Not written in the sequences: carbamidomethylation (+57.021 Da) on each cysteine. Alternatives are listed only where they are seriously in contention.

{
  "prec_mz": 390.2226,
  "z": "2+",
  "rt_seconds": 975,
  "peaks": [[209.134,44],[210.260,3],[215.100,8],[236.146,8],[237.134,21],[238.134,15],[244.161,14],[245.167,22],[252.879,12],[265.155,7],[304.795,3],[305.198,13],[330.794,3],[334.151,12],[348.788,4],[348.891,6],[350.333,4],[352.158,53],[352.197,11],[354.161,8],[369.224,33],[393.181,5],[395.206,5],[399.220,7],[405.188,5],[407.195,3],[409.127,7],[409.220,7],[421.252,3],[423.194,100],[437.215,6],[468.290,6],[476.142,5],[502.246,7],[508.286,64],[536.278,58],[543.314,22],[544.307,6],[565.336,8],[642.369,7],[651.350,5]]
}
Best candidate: HVDALPK
Confidence: 0.75
Precursor neutral mass: 778.431 Da
Annotation: 244.161 = y2 +PK, 543.314 = y5 +DAL, 642.369 = y6 +V, 237.134 = b2 +HV, 352.158 = b3 +D, 423.194 = b4 +A, 536.278 = b5 +L, 334.151 = b3-H2O, 405.188 = b4-H2O, 209.134 = a2, 508.286 = a5, 215.100 = internal-VD, 399.220 = internal-VDAL

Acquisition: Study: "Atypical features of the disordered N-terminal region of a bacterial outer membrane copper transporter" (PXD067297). Species: Caulobacter vibrioides NA1000. Sample details: strain: NA1000; medium: PYE. Proteolysis: trypsin. Data were collected on timsTOF Pro.